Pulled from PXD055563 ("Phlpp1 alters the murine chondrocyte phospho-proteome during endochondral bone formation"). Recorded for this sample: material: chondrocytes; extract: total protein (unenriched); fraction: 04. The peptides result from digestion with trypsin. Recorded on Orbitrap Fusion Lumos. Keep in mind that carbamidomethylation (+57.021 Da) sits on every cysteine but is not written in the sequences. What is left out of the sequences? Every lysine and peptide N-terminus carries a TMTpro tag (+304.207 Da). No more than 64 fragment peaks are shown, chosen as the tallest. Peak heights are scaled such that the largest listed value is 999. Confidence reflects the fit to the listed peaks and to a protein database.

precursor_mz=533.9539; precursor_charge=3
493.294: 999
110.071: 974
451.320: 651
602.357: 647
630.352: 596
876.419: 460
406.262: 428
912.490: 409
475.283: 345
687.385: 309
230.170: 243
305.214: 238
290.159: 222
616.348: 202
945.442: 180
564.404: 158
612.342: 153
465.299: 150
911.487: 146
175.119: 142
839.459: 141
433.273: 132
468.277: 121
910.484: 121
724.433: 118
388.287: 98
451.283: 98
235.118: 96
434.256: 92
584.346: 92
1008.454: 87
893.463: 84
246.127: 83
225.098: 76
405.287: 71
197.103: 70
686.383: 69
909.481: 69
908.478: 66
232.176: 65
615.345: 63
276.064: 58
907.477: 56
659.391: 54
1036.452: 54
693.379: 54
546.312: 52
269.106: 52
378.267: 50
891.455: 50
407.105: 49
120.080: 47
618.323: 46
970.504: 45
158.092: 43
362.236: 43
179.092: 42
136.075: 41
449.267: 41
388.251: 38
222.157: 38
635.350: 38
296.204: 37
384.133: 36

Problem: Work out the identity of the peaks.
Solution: y1 +K at 451.320 | y2 +I at 564.404 | y3 +C at 724.433 | y4 +D at 839.459 | y5 +M at 970.504 | b1 +T at 406.262 | b2 +S at 493.294 | b3 +H at 630.352 | b5 +MD at 876.419 | b6 +C at 1036.452 | b2-18 at 475.283 | b3-18 at 612.342 | a1 at 378.267 | a2 at 465.299 | a3 at 602.357 | a6 at 1008.454 | int. SH-28 at 197.103 | int. SH at 225.098 | int. HM at 269.106 | int. DC at 276.064 | int. HMD at 384.133 | int. MDC at 407.105 | imm H at 110.071 | intact tag at 305.214

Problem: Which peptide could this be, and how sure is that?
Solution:
#1 TSHMDCIK (99%)

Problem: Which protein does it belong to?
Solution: Serotransferrin (TF, Q29443, Bos taurus), residues 61 to 68.

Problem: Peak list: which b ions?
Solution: b1, b2, b3, b5 and b6.

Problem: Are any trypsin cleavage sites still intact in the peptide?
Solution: None.